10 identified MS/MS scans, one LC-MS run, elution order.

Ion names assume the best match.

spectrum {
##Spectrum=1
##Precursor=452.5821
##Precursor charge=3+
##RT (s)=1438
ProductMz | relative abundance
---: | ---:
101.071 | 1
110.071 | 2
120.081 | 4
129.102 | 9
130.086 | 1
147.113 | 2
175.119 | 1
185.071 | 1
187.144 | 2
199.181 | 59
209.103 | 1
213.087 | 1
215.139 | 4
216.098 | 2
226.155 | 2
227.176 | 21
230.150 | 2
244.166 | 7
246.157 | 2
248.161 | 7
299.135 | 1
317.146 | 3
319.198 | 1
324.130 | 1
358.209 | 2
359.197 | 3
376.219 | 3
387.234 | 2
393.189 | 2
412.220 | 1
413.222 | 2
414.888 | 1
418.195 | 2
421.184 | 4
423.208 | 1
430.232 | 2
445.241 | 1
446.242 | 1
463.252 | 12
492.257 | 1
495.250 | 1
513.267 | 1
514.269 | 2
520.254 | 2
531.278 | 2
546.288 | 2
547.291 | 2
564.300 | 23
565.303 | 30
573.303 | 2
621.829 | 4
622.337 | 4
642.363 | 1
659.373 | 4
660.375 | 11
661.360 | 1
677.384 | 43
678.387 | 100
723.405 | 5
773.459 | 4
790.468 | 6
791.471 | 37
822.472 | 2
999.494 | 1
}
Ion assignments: y1 at 147.113, y2 at 244.166, y6 at 723.405, y7 at 822.472, y10^2+ at 573.303, y11^2+ at 621.829, y11^3+ at 414.888, y1-18 at 129.102, y1-17 at 130.086, y2-18 at 226.155, y10-18^2+ at 564.300, imm H at 110.071
Peptide candidates:
1) LPDAHVTSYKPK (high, 90%)
Further peaks fit a co-eluting peptide: ILLTSQTK, charge 2, m/z 452.28; its peaks: b2 at 227.176, y2 at 248.161, y3 at 376.219, y4 at 463.252, y6 at 677.384, y7 at 790.468

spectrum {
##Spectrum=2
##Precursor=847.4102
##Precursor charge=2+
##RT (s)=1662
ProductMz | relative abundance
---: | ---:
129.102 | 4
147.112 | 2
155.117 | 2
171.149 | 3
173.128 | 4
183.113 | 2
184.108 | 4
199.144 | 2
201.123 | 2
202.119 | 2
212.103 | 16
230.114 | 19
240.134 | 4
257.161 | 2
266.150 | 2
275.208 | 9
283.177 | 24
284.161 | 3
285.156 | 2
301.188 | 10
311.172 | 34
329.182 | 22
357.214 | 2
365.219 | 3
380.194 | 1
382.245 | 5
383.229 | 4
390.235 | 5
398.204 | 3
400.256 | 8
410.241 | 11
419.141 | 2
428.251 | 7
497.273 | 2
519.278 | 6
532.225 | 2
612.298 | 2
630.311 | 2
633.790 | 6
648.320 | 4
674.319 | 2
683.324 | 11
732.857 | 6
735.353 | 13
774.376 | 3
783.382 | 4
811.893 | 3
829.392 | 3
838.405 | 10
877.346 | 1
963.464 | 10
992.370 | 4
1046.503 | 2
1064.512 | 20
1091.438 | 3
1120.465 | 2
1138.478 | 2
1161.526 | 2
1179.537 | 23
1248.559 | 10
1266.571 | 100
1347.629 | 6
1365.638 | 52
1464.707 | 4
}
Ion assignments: y1 at 147.112, y2 at 275.208, y3 at 390.235, y4 at 519.278, y5 at 648.320, y6 at 735.353, y8 at 963.464, y9 at 1064.512, y10 at 1179.537, y11 at 1266.571, y11^2+ at 633.790, y12 at 1365.638, y12^2+ at 683.324, y13 at 1464.707, y13^2+ at 732.857, y14^2+ at 783.382, y15^2+ at 811.893, b3 at 230.114, b4 at 329.182, b5 at 428.251, b7 at 630.311, b11 at 1046.503, y1-18 at 129.102, y10-18 at 1161.526, y11-18 at 1248.559, y12-18 at 1347.629, y12-18^2+ at 674.319, y14-18^2+ at 774.376, b3-18 at 212.103, b4-18 at 311.172, b5-18 at 410.241, b6-18 at 497.273, b7-18 at 612.298, a3 at 202.119, a4 at 301.188, a5 at 400.256, precursor-18^2+ at 838.405, internal-VV-28 at 171.149, internal-TV-28 at 173.128, internal-TV-18 at 183.113, internal-VV at 199.144, internal-TV at 201.123, internal-GTVV at 357.214, internal-SDTD at 419.141
Peptide candidates:
1) AGTVVSDTDLSEEDKK (very high, 99%)

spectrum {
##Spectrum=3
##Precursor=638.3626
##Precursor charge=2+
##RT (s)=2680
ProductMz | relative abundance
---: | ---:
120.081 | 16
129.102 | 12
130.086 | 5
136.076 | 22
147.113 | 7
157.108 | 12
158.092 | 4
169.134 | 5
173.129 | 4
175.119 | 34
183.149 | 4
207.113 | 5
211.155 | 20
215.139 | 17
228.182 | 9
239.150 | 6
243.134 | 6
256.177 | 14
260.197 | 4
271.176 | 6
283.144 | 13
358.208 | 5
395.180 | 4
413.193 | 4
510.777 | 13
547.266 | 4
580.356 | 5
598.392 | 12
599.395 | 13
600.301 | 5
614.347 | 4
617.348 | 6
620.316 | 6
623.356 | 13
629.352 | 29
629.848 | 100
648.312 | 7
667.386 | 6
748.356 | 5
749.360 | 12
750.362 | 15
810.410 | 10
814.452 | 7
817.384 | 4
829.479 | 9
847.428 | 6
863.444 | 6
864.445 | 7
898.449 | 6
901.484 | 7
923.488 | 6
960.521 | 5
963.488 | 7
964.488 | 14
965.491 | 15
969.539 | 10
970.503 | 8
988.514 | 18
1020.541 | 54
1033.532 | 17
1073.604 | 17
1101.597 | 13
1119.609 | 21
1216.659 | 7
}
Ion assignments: y1 at 175.119, y7 at 810.410, y8 at 923.488, y9 at 1020.541, y9^2+ at 510.777, y10 at 1119.609, b2 at 256.177, b5 at 580.356, b6 at 667.386, b7 at 814.452, b8 at 901.484, b9 at 988.514, b10 at 1101.597, y1-18 at 157.108, y1-17 at 158.092, y2-17 at 271.176, y3-17 at 358.208, b2-17 at 239.150, b9-18 at 970.503, a2 at 228.182, a9 at 960.521, a10 at 1073.604, precursor-18^2+ at 629.352, precursor-17^2+ at 629.848, imm F at 120.081
Peptide candidates:
1) RVPLNSFSSIR (very high, 99%)

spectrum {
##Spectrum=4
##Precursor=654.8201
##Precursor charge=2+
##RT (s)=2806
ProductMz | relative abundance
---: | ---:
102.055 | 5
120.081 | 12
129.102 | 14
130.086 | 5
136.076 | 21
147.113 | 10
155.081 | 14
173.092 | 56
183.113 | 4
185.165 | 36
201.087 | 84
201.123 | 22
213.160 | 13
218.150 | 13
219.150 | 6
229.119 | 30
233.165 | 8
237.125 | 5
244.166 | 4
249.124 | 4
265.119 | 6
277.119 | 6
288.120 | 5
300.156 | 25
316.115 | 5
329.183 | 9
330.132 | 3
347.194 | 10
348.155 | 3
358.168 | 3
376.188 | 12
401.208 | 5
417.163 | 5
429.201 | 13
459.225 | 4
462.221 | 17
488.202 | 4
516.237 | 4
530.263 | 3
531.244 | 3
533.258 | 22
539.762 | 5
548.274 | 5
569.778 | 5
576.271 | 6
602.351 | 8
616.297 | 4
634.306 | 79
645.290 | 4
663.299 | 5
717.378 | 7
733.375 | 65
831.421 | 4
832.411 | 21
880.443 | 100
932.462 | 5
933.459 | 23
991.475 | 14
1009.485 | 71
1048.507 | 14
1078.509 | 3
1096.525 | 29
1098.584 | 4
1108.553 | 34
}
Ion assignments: y1 at 147.113, y2 at 218.150, y3 at 347.194, y4 at 462.221, y5 at 533.258, y6 at 634.306, y7 at 733.375, y8 at 880.443, y9 at 1009.485, y10 at 1108.553, b2 at 201.087, b3 at 300.156, b4 at 429.201, b5 at 576.271, y1-18 at 129.102, y1-17 at 130.086, y2-17 at 201.123, y3-18 at 329.183, y6-18 at 616.297, y9-18 at 991.475, a2 at 173.092, a5 at 548.274, internal-EV at 229.119, internal-EF-28 at 249.124, internal-EF at 277.119, internal-TAD at 288.120, internal-ADE at 316.115, internal-VEF at 376.188, internal-TADE at 417.163, imm E at 102.055, imm F at 120.081
Peptide candidates:
1) AEVEFVTADEAK (very high, 99%)

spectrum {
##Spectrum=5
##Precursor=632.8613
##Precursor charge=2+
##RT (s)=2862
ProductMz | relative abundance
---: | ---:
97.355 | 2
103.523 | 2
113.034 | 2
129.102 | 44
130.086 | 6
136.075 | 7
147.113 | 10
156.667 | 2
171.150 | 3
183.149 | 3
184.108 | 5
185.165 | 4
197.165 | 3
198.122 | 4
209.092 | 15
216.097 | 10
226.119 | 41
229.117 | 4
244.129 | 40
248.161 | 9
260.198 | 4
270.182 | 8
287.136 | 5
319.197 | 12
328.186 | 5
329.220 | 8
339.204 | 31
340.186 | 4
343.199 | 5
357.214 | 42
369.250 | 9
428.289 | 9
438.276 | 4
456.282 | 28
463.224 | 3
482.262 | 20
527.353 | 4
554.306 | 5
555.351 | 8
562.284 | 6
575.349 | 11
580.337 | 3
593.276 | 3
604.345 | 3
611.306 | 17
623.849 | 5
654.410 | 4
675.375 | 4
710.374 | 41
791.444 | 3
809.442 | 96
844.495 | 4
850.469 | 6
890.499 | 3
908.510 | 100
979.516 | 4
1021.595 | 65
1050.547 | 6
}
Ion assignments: y1 at 147.113, y2 at 248.161, y3 at 319.197, y4 at 482.262, y5 at 611.306, y6 at 710.374, y7 at 809.442, y8 at 908.510, y9 at 1021.595, y10^2+ at 575.349, b2 at 244.129, b3 at 357.214, b4 at 456.282, b5 at 555.351, y1-18 at 129.102, y1-17 at 130.086, y8-18 at 890.499, b2-18 at 226.119, b3-18 at 339.204, b3-17 at 340.186, b4-18 at 438.276, a3 at 329.220, a4 at 428.289, a5 at 527.353, internal-VE at 229.117, internal-VVE at 328.186, imm Y at 136.075
Peptide candidates:
1) DKLVVVEYATK (very high, 99%)
Further peaks fit a co-eluting peptide: TNAENEFVTIK, charge 2, m/z 633.32; its peaks: b2 at 216.097, y2 at 260.198, b3 at 287.136, y7 at 850.469, y8 at 979.516, y9 at 1050.547

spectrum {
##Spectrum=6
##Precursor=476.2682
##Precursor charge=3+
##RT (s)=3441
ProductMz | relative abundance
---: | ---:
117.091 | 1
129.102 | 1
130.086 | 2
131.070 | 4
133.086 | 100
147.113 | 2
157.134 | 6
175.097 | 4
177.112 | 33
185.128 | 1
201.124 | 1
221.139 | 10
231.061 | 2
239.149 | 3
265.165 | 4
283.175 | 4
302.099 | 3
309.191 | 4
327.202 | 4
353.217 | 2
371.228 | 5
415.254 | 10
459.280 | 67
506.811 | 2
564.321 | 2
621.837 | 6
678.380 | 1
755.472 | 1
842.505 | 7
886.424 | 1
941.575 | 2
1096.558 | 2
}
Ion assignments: y1 at 147.113, y6 at 755.472, y7 at 842.505, y8 at 941.575, y9^2+ at 506.811, y10^2+ at 564.321, y11^2+ at 621.837, y12^2+ at 678.380, b2 at 185.128, y1-18 at 129.102, y1-17 at 130.086, a2 at 157.134
Peptide candidates:
1) ALDDAVSLREPLK (high, 90%)

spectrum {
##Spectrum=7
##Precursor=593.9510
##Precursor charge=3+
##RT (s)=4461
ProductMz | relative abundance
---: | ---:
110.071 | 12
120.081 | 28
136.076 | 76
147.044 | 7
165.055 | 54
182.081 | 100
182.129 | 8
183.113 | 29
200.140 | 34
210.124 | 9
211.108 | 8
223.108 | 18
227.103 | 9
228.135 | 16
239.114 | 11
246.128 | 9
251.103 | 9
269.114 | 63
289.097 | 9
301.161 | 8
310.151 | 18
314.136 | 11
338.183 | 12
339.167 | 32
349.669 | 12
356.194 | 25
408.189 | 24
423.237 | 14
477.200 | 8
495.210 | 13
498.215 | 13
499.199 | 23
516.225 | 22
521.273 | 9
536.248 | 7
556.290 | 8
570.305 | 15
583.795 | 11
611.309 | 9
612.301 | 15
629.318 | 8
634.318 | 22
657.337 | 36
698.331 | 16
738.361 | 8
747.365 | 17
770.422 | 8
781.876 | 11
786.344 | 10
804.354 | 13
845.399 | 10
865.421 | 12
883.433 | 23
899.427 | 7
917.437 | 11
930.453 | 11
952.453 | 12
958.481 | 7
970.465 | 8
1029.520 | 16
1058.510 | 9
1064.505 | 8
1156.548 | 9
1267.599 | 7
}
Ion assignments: y1 at 182.081, y2 at 269.114, y4 at 495.210, y7 at 804.354, y8 at 917.437, y9 at 1064.505, b2 at 228.135, b3 at 356.194, b4 at 516.225, y2-18 at 251.103, y4-18 at 477.200, y7-18 at 786.344, y8-18 at 899.427, b2-18 at 210.124, b2-17 at 211.108, b3-18 at 338.183, b3-17 at 339.167, b4-18 at 498.215, b4-17 at 499.199, b6-18 at 698.331, b7-18 at 845.399, b8-18 at 958.481, b9-18 at 1029.520, b10-18^2+ at 583.795, b11-18^2+ at 634.318, b13-18^2+ at 747.365, a2 at 200.140, internal-PE at 227.103, internal-HT at 239.114, internal-QC(+57.02) at 289.097, internal-AHT at 310.151, internal-PES at 314.136, internal-IAHT at 423.237, imm H at 110.071, imm F at 120.081, imm Y at 136.076
Peptide candidates:
1) QVQC(+57.02)ISFIAHTPESY (very high, 99%)

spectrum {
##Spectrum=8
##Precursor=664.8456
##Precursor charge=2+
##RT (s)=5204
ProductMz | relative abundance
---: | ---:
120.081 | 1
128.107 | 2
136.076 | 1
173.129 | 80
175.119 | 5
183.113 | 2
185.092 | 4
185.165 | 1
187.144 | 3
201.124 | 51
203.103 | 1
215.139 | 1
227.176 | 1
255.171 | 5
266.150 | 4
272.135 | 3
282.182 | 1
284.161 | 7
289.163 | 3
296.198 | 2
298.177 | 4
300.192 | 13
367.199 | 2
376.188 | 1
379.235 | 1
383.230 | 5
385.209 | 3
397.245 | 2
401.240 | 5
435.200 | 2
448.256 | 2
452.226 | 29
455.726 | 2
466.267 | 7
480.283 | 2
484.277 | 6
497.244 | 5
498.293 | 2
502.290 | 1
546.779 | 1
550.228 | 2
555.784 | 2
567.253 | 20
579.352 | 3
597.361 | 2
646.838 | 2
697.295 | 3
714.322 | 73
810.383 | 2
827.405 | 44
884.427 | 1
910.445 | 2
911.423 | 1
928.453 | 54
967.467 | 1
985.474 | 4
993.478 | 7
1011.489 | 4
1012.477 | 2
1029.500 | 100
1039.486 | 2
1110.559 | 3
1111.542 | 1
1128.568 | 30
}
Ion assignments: y1 at 175.119, y2 at 289.163, y3 at 452.226, y4 at 567.253, y5 at 714.322, y6 at 827.405, y7 at 928.453, y8 at 1029.500, y9 at 1128.568, b2 at 201.124, b3 at 300.192, b4 at 401.240, b5 at 502.290, y2-17 at 272.135, y3-17 at 435.200, y4-17 at 550.228, y5-17 at 697.295, y6-17 at 810.383, y7-18 at 910.445, y7-17 at 911.423, y7-18^2+ at 455.726, y8-18 at 1011.489, y8-17 at 1012.477, y9-18 at 1110.559, y9-17 at 1111.542, y9-18^2+ at 555.784, b2-18 at 183.113, b3-18 at 282.182, b4-18 at 383.230, b5-18 at 484.277, b6-18 at 597.361, a2 at 173.129, internal-TT-18 at 185.092, internal-TL-28 at 187.144, internal-TT at 203.103, internal-TL at 215.139, internal-LFD at 376.188, imm F at 120.081, imm Y at 136.076
Peptide candidates:
1) SLVTTLFDYNR (very high, 99%)

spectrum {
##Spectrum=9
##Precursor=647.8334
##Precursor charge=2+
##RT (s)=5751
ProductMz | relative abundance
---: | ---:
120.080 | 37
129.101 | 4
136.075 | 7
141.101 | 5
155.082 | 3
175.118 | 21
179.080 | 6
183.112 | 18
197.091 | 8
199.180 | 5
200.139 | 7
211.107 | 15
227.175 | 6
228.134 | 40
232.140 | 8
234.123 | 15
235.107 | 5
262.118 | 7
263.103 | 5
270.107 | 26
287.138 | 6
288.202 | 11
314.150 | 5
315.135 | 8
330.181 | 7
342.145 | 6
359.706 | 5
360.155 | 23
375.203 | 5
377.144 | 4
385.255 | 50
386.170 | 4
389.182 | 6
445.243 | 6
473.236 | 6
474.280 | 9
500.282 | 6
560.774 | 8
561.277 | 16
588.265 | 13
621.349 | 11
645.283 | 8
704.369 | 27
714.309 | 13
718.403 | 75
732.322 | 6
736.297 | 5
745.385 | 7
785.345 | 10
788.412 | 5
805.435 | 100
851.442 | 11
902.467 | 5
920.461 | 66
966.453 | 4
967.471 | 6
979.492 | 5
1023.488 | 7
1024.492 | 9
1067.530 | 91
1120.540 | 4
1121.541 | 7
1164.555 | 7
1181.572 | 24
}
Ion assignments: y1 at 175.118, y2 at 288.202, y3 at 474.280, y4 at 621.349, y5 at 718.403, y5^2+ at 359.706, y6 at 805.435, y7 at 920.461, y8 at 1067.530, y9 at 1181.572, b2 at 228.134, b3 at 375.203, b9 at 1120.540, y6-17 at 788.412, y9-17 at 1164.555, b2-17 at 211.107, a2 at 200.139, internal-NF-28 at 234.123, internal-FD-28 at 235.107, internal-NF at 262.118, internal-FD at 263.103, internal-NFD at 377.144, imm F at 120.080
Peptide candidates:
1) INFDSPFWLR (very high, 99%)

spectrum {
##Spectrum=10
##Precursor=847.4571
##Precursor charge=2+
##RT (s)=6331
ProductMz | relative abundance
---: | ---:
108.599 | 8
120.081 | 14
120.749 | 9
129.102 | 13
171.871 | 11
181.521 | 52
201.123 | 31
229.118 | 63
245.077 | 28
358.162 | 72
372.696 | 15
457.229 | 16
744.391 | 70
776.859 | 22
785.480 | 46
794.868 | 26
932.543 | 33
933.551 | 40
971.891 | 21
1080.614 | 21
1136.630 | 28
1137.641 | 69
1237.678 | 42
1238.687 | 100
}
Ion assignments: y7 at 785.480, y8 at 932.543, y10 at 1136.630, y11 at 1237.678, b2 at 229.118, b3 at 358.162, b4 at 457.229, y1-18 at 129.102, a2 at 201.123, internal-DE at 245.077, imm F at 120.081
Peptide candidates:
1) LDEVTGFFPESVLLK (high, 90%)

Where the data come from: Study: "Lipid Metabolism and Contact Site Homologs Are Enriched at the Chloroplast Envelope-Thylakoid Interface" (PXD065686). The specimen is from Lathyrus oleraceus. The enzyme used for digestion was trypsin. Run on Orbitrap Eclipse.